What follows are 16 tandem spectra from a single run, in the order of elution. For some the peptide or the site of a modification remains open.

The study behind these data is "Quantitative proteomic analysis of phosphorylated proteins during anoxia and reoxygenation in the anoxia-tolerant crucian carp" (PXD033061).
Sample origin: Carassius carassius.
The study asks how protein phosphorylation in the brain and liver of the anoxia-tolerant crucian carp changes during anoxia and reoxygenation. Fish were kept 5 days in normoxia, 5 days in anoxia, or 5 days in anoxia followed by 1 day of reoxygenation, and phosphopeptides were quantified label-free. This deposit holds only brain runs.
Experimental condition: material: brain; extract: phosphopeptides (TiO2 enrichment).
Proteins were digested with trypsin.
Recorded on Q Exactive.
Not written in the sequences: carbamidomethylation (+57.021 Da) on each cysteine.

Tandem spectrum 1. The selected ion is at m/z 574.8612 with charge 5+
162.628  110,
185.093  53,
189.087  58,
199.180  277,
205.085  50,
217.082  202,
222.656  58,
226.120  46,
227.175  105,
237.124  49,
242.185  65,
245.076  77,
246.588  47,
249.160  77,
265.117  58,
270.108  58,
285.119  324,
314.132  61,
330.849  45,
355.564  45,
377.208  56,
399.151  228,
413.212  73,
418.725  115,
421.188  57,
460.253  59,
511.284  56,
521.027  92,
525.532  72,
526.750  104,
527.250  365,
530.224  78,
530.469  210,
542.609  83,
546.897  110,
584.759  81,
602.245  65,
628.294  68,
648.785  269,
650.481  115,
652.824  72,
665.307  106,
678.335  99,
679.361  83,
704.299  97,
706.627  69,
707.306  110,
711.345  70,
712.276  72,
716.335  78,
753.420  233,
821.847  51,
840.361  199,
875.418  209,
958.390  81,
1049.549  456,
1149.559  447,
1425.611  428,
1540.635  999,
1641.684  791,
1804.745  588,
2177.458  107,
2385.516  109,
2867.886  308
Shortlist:
1. LLKPGDEPSEYTDEEDMKDHQKHE (highly likely, 90%)
Calculated monoisotopic mass: 2869.2712 Da
Assigned peaks: y2 at 285.119, y3 at 413.212, y5 at 678.335, y8(2+) at 526.750, y10(2+) at 648.785, y11 at 1425.611, y12 at 1540.635, y13 at 1641.684, y14 at 1804.745, y14(3+) at 602.245, y17(3+) at 706.627, b2 at 227.175, b7 at 753.420, b7(2+) at 377.208, y11-H2O(2+) at 704.299, y15-H2O(2+) at 958.390, b9-H2O(2+) at 460.253, a2 at 199.180, int PS at 185.093, int SE-CO at 189.087, int SE at 217.082, int YT-CO at 237.124, int LK at 242.185, int DE at 245.076, int YT at 265.117, int PGD at 270.108, int EPS at 314.132, int PGDE at 399.151

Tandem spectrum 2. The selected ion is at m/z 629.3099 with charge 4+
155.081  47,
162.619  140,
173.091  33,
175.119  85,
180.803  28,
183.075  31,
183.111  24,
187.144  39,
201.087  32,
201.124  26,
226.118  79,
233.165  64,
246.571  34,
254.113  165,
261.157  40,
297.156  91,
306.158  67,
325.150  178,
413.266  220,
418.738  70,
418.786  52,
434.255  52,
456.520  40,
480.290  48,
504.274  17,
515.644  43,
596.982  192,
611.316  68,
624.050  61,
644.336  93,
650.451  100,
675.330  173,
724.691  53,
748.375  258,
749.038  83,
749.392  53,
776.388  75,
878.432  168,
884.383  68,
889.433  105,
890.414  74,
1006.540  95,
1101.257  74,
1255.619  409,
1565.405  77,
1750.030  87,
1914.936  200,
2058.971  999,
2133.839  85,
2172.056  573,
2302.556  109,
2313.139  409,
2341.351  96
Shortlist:
1. EAAALGSHGNSAVEVDKETVDKMR (almost certain, 99%)
Calculated monoisotopic mass: 2513.2180 Da
Protein: V-type proton ATPase subunit G (LOC113082320, A0A6P6NL84)
Location: 59-82
Assigned peaks: y1 at 175.119, y2 at 306.158, y3 at 434.255, y6 at 749.392, y7 at 878.432, y8 at 1006.540, y11(2+) at 675.330, y16(2+) at 889.433, y17 at 1914.936, y19 at 2058.971, y20 at 2172.056, y20(3+) at 724.691, y21(3+) at 748.375, b2 at 201.087, b2-H2O at 183.075, b3-H2O at 254.113, b4-H2O at 325.150, b10-H2O at 890.414, a2 at 173.091, int TV-H2O at 183.111, int TV at 201.124

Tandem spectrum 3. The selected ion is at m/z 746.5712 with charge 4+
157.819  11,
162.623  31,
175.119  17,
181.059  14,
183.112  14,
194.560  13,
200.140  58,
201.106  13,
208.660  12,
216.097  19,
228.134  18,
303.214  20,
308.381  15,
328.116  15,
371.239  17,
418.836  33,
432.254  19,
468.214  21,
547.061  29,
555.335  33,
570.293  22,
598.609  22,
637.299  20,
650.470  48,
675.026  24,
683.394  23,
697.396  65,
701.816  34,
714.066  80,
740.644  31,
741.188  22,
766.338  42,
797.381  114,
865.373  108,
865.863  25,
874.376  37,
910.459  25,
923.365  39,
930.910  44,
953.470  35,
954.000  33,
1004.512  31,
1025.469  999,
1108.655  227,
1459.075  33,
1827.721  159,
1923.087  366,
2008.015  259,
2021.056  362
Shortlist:
1. KGGKPGSANYES(ph)DEEESLPMSYDEKR (more likely than not, 70%)
2. KGGKPGS(ph)ANYESDEEESLPMSYDEKR (less likely, 15%)
Same sequence; the site is what is uncertain.
Assigned peaks for the leading candidate: y1 at 175.119, y2 at 303.214, y3 at 432.254, y6 at 797.381, y8 at 1025.469, b4 at 371.239, b8 at 683.394, b17(2+) at 923.365, b13-H3PO4(2+) at 637.299, b14-H3PO4(2+) at 701.816, b15-H3PO4(2+) at 766.338, b17-H2O at 1827.721, b17-H3PO4(2+) at 874.376, b18-H3PO4(2+) at 930.910, int GSA at 216.097

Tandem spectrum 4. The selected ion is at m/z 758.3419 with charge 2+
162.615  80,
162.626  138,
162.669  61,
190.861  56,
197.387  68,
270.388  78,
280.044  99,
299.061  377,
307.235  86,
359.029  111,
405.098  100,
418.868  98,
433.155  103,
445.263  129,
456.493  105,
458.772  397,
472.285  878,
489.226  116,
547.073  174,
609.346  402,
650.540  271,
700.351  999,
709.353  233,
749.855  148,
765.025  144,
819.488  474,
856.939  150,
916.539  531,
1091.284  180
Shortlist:
1. ESSES(ph)PPIHPLSR (highly likely, 85%)
2. anything else (less likely, 15%)
Calculated monoisotopic mass: 1514.6766 Da
Protein: Band 4.1-like protein 1 isoform X1 (LOC113041097, A0A6P6J4W6)
Location: 1105-1117
Assigned peaks: y4 at 472.285, y5 at 609.346, y7 at 819.488, y8 at 916.539, y8(2+) at 458.772, b4 at 433.155, precursor-H3PO4(2+) at 709.353

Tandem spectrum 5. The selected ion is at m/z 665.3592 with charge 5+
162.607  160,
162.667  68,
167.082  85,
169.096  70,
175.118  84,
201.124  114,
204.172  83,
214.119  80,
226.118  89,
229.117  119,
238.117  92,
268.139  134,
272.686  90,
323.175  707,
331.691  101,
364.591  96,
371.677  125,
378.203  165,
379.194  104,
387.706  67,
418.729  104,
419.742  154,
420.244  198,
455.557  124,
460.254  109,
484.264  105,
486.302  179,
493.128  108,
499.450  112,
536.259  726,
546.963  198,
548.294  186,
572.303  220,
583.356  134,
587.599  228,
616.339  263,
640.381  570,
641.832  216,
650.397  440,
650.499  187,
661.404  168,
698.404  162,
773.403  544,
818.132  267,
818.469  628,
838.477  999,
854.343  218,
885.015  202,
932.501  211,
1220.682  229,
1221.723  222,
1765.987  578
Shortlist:
1. QRPPS(ph)PQPSATSKPPPIQKPALTPTGPPTLR (highly likely, 85%)
2. anything else (less likely, 15%)
Calculated monoisotopic mass: 3321.7599 Da
Assigned peaks: y1 at 175.118, y4 at 486.302, y5 at 583.356, y6 at 640.381, y8 at 838.477, y8(2+) at 419.742, y12 at 1220.682, y24(3+) at 818.132, b2-NH3 at 268.139, b5-H3PO4 at 548.294, b6-H3PO4(2+) at 323.175, b7-H3PO4 at 773.403, b7-NH3 at 854.343, int PSATSK at 572.303, int PPPIQK at 661.404, y24(3+) isotope at 818.469

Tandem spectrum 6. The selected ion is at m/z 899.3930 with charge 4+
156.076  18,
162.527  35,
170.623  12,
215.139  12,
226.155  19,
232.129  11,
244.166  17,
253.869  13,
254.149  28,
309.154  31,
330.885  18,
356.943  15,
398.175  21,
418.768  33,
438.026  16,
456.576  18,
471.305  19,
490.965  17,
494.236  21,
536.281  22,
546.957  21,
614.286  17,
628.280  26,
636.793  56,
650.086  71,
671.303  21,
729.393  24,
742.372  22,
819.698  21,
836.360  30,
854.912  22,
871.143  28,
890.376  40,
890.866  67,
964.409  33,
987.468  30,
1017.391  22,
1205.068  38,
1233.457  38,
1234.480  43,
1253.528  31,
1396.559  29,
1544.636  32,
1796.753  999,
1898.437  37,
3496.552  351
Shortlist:
1. YELHAGTESTPS(ph)VVVHVCESDTEEEEEARPK (less likely, 35%)
2. YELHAGTESTPSVVVHVCES(ph)DTEEEEEARPK (less likely, 15%)
3. YELHAGTEST(ph)PSVVVHVCESDTEEEEEARPK (less likely, 15%)
4. YELHAGTES(ph)TPSVVVHVCESDTEEEEEARPK (less likely, 5%)
5. anything else (less likely, 30%)
Same sequence; the site is what is uncertain.
Assigned peaks for the leading candidate: y2 at 244.166, y4 at 471.305, y6 at 729.393, y8 at 987.468, y8(2+) at 494.236, y21(2+) at 1253.528, b5 at 614.286, b6 at 671.303, y2-H2O at 226.155, y16-NH3(2+) at 964.409, b12-H3PO4(2+) at 628.280

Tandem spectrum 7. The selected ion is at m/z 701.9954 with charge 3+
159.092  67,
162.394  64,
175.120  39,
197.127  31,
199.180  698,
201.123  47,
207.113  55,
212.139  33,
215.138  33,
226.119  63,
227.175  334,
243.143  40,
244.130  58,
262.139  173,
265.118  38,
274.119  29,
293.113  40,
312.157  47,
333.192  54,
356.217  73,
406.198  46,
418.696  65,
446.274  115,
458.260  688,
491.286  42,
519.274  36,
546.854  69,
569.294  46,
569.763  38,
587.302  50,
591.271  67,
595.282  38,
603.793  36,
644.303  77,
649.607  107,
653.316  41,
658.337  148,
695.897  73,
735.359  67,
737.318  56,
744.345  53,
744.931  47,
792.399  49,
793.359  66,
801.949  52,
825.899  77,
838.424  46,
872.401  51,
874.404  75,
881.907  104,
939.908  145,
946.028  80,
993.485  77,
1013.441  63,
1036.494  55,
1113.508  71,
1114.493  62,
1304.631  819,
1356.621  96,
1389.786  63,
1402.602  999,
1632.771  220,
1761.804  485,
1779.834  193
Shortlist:
1. LLEYLDKTS(ph)SSEAEPVDK (about even, 40%)
2. LLEYLDKTSS(ph)SEAEPVDK (less likely, 35%)
3. LLEYLDKT(ph)SSSEAEPVDK (less likely, 20%)
Same sequence; the site is what is uncertain.
Assigned peaks for the leading candidate: y2 at 262.139, y4 at 458.260, y5 at 587.302, y6 at 658.337, y8 at 874.404, y14(2+) at 793.359, b2 at 227.175, b3 at 356.217, b4 at 519.274, y2-H2O at 244.130, y5-H2O at 569.294, y15-H3PO4(2+) at 825.899, y16-H3PO4 at 1779.834, a2 at 199.180, a4 at 491.286, int PVD at 312.157, int LEY at 406.198

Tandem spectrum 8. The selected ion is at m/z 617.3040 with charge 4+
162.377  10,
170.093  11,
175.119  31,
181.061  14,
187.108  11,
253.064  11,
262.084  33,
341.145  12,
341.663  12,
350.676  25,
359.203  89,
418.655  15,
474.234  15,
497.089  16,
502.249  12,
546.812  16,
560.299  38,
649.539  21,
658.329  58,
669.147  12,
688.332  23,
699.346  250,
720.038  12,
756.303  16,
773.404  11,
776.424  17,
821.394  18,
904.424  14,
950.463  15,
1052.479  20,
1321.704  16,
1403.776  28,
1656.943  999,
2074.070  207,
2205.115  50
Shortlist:
1. NM(ox)MAACDPRHGRYLTVAAIFR (highly likely, 85%)
2. anything else (less likely, 15%)
Calculated monoisotopic mass: 2465.1879 Da
Assigned peaks: y1 at 175.119, y12 at 1403.776, y14 at 1656.943, y18 at 2074.070, y19 at 2205.115, b2 at 262.084

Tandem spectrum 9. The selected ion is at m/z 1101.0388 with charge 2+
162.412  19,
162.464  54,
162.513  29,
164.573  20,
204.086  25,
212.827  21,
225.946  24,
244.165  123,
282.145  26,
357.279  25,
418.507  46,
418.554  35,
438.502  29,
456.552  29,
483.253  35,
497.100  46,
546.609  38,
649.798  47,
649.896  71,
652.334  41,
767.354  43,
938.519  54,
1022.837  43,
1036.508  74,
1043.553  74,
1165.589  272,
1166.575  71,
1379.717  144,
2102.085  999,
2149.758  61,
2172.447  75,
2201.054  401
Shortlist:
1. KLS(ph)GDQITLPTTVDYSSAPK (highly likely, 90%)
Calculated monoisotopic mass: 2200.0664 Da
Protein: Receptor-binding cancer antigen expressed on SiSo cells-like (LOC113059221, A0A6P6LIT5)
Location: 34-53
Assigned peaks: y2 at 244.165, y6 at 652.334, y7 at 767.354, y11 at 1165.589, y13 at 1379.717, b9 at 1036.508, b5-H3PO4 at 483.253, b9-H3PO4 at 938.519

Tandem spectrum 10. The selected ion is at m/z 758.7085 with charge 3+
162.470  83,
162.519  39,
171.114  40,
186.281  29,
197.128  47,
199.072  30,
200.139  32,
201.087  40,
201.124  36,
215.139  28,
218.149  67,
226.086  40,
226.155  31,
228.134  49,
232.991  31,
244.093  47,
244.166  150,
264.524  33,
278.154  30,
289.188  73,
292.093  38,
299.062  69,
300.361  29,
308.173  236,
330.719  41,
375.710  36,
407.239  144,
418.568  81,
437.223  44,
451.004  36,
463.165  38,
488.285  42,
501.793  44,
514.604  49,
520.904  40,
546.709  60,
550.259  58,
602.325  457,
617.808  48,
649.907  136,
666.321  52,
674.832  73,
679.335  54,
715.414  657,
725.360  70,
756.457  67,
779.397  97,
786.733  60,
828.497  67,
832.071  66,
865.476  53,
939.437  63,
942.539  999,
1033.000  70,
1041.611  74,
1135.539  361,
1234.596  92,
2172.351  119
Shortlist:
1. GIHVVDGTTGS(ph)EVNLLNQAAAK (about even, 55%)
2. GIHVVDGTT(ph)GSEVNLLNQAAAK (less likely, 35%)
3. GIHVVDGT(ph)TGSEVNLLNQAAAK (less likely, 5%)
Same sequence; the site is what is uncertain.
Protein: Tetratricopeptide repeat protein 9A-like (LOC113061671, A0A6P6LQK9)
Location: 110-131
Assigned peaks for the leading candidate: y2 at 218.149, y3 at 289.188, y5 at 488.285, y6 at 602.325, y7 at 715.414, y8 at 828.497, y9 at 942.539, y10 at 1041.611, b2 at 171.114, b3 at 308.173, b4 at 407.239, b8 at 779.397, y2-H2O at 200.139, y2-NH3 at 201.124, b12-H3PO4 at 1135.539, b13-H3PO4 at 1234.596, b13-H3PO4(2+) at 617.808, b14-H3PO4(2+) at 674.832, int NL at 228.134

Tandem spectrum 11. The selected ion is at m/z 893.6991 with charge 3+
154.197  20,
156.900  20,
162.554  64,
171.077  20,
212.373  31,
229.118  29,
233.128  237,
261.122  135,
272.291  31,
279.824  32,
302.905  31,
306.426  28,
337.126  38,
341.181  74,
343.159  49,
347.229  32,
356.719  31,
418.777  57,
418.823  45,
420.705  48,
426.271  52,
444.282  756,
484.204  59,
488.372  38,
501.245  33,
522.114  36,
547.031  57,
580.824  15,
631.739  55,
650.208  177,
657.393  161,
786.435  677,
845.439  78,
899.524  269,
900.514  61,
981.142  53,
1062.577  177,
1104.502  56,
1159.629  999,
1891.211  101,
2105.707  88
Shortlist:
1. QGSIDSDMEDS(ph)DCPYIENVPSIK (about even, 45%)
2. QGSIDS(ph)DMEDSDCPYIENVPSIK (about even, 40%)
3. QGS(ph)IDSDMEDSDCPYIENVPSIK (less likely, 5%)
Same sequence; the site is what is uncertain.
Protein: Anion exchange protein (LOC113091266, A0A6P6NUI1)
Location: 685-707
Assigned peaks for the leading candidate: y3 at 347.229, y4 at 444.282, y6 at 657.393, y7 at 786.435, y8 at 899.524, y9 at 1062.577, y10 at 1159.629, y4-H2O at 426.271, b5-NH3 at 484.204, int ID at 229.118, int PY-CO at 233.128, int PY at 261.122, int ENV at 343.159

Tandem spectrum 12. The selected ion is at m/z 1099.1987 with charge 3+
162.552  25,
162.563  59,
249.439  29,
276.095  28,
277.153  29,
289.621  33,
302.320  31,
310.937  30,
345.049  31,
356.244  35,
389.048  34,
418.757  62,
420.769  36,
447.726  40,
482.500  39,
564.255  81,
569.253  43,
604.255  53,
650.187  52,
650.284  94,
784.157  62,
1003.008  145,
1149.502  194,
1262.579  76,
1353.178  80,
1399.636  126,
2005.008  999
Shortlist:
1. IYAEDPNNNFLPGAGPLLHLSTPQGDQCTR (about even, 60%)
2. anything else (about even, 40%)
Assigned peaks: y4 at 564.255, y10 at 1149.502, y11 at 1262.579, y12 at 1399.636, y19 at 2005.008, y19(2+) at 1003.008, b2 at 277.153

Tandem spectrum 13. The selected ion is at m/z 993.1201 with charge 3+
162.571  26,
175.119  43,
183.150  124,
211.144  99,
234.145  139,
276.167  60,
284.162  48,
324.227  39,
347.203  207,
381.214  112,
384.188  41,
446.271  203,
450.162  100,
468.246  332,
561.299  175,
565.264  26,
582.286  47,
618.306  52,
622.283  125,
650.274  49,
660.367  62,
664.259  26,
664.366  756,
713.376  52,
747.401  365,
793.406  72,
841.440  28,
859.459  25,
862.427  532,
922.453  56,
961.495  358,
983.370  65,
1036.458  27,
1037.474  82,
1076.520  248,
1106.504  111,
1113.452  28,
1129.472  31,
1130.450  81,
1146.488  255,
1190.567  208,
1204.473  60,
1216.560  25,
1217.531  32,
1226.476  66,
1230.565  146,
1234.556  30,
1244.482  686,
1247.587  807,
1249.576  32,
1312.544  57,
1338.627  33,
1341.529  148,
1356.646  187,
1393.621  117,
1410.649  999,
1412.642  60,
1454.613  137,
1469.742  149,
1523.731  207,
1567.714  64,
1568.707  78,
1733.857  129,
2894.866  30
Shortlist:
1. DKAS(ph)PSSTEFNPLIYGNDVDSVDVATR (more likely than not, 80%)
2. DKASPS(ph)STEFNPLIYGNDVDSVDVATR (less likely, 10%)
3. DKASPSS(ph)TEFNPLIYGNDVDSVDVATR (less likely, 10%)
Same sequence; the site is what is uncertain.
Assigned peaks for the leading candidate: y1 at 175.119, y2 at 276.167, y3 at 347.203, y4 at 446.271, y5 at 561.299, y6 at 660.367, y7 at 747.401, y8 at 862.427, y9 at 961.495, y10 at 1076.520, y11 at 1190.567, y12 at 1247.587, y13 at 1410.649, y14 at 1523.731, y16 at 1733.857, b9 at 983.370, b11 at 1244.482, b12 at 1341.529, b13 at 1454.613, b14 at 1567.714, y12-NH3 at 1230.565, y13-NH3 at 1393.621, b4-H3PO4 at 384.188, b11-H2O at 1226.476, b12-H3PO4(2+) at 622.283, b13-H3PO4 at 1356.646, int PL-CO at 183.150, int PL at 211.144, int PLI at 324.227, int YGND at 450.162, b14 isotope at 1568.707

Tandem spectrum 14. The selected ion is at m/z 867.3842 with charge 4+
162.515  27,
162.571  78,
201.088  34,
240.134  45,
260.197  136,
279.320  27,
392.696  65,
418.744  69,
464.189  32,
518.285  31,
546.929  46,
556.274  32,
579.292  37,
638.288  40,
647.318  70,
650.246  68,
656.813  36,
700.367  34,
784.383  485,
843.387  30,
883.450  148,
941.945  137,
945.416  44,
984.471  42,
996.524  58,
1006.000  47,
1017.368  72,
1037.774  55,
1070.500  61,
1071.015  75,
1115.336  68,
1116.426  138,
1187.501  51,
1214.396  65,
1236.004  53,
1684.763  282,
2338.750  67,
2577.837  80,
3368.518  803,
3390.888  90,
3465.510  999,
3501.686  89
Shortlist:
1. KSDS(ph)EEEDDVIEKAELEEAEDLVHEEELK (about even, 45%)
2. KS(ph)DSEEEDDVIEKAELEEAEDLVHEEELK (about even, 45%)
Same sequence; the site is what is uncertain.
Protein: LOW QUALITY PROTEIN: microtubule-associated protein 1A-like (LOC113106275, A0A6P6PRR7)
Location: 861-889
Assigned peaks for the leading candidate: y2 at 260.197, y4 at 518.285, y5 at 647.318, y6 at 784.383, y6(2+) at 392.696, y7 at 883.450, y8 at 996.524, y9(2+) at 556.274, y16(2+) at 941.945, y17(2+) at 1006.000, y18(2+) at 1070.500, b9 at 1115.336, b10 at 1214.396, b21(2+) at 1236.004, b9-H3PO4 at 1017.368, b10-H3PO4 at 1116.426

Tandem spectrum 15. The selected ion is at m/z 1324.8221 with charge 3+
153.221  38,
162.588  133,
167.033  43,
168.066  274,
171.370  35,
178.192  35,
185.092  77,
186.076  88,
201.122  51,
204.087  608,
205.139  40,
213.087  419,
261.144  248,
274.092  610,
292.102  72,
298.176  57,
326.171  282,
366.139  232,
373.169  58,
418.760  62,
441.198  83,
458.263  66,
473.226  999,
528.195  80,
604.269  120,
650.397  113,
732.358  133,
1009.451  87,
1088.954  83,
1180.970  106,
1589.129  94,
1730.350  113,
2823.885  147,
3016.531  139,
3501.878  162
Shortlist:
1. FSEMMGNMGGEDDLPDLDGADDESADS(ph)DDEKMPDLE (less likely, 35%)
2. FSEMMGNMGGEDDLPDLDGADDES(ph)ADSDDEKMPDLE (less likely, 20%)
3. anything else (about even, 45%)
Same sequence; the site is what is uncertain.
Assigned peaks for the leading candidate: y2 at 261.144, y4 at 473.226, y5 at 604.269, y6 at 732.358, y22-H3PO4(2+) at 1180.970, int DLP at 326.171, int DEK at 373.169, int DDLP at 441.198

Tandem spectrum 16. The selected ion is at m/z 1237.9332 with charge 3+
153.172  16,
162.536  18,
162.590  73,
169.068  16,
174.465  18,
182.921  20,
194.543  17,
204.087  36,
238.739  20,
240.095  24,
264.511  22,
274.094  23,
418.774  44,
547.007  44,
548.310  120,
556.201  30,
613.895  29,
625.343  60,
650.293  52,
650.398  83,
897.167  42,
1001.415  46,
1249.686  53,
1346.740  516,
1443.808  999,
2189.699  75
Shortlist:
1. AGPAQSLS(ph)PLVAS(ph)PEGEYSGPLPPPGPPLEVLGSQR (less likely, 25%)
2. AGPAQS(ph)LSPLVAS(ph)PEGEYSGPLPPPGPPLEVLGSQR (less likely, 10%)
3. AGPAQSLS(ph)PLVASPEGEYS(ph)GPLPPPGPPLEVLGSQR (less likely, 5%)
4. AGPAQS(ph)LS(ph)PLVASPEGEYSGPLPPPGPPLEVLGSQR (less likely, 5%)
5. anything else (about even, 55%)
Same sequence; the site is what is uncertain.
Assigned peaks for the leading candidate: y10(2+) at 548.310, y12 at 1249.686, y13 at 1346.740